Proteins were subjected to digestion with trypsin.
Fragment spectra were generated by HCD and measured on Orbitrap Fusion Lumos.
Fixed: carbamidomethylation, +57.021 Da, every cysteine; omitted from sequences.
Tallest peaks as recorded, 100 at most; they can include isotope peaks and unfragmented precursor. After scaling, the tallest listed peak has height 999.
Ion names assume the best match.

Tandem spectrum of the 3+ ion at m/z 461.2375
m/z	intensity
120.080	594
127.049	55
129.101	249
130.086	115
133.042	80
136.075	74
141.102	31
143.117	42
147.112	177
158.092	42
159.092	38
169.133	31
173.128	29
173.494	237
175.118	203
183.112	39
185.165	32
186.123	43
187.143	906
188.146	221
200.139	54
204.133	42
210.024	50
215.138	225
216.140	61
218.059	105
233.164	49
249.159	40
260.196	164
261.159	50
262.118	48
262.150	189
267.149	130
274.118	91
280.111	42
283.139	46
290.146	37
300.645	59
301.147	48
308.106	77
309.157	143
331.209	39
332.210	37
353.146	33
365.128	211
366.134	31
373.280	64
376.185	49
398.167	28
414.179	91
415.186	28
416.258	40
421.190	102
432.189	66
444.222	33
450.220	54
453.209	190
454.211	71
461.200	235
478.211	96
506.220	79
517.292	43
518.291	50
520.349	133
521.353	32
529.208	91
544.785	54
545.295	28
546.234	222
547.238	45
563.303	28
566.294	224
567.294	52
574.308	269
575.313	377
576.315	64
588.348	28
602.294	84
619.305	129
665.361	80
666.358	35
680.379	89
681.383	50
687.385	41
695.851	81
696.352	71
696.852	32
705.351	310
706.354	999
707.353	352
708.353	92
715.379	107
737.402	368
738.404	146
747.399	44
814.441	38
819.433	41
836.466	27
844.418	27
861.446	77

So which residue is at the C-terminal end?
Lysine, K.

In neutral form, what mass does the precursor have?
First m/z − 1.00728, then × 3: 1380.691 Da.

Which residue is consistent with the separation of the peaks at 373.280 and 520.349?
The peaks are 147.069 apart, matching phenylalanine (F) with residue mass 147.068.

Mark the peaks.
[(120.080, "immonium F"), (129.101, "y(1)-H2O"), (130.086, "y(1)-NH3"), (133.042, "immonium C(cam)"), (147.112, "y(1)"), (187.143, "y(3)^2"), (260.196, "y(2)"), (283.139, "b(3)-H2O"), (365.128, "int GCF"), (366.134, "int GCF 13C"), (373.280, "y(3)"), (414.179, "b(4)-H2O"), (415.186, "b(4)-H2O 13C"), (421.190, "int CFI"), (432.189, "b(4)"), (478.211, "int GCFI"), (520.349, "y(4)"), (521.353, "y(4) 13C"), (529.208, "b(5)-NH3"), (546.234, "b(5)"), (547.238, "b(5) 13C"), (680.379, "y(5)"), (681.383, "y(5) 13C"), (737.402, "y(6)"), (738.404, "y(6) 13C"), (819.433, "y(7)-NH3"), (836.466, "y(7)")]

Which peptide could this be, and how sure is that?
  GDKMNVGCFIIK	firm, 99%

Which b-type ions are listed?
b4 and b5.

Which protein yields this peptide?
Adhesion G protein-coupled receptor E1 (Adgre1, Q61549), residues 507 to 518.

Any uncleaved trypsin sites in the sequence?
After K3; 1 in total.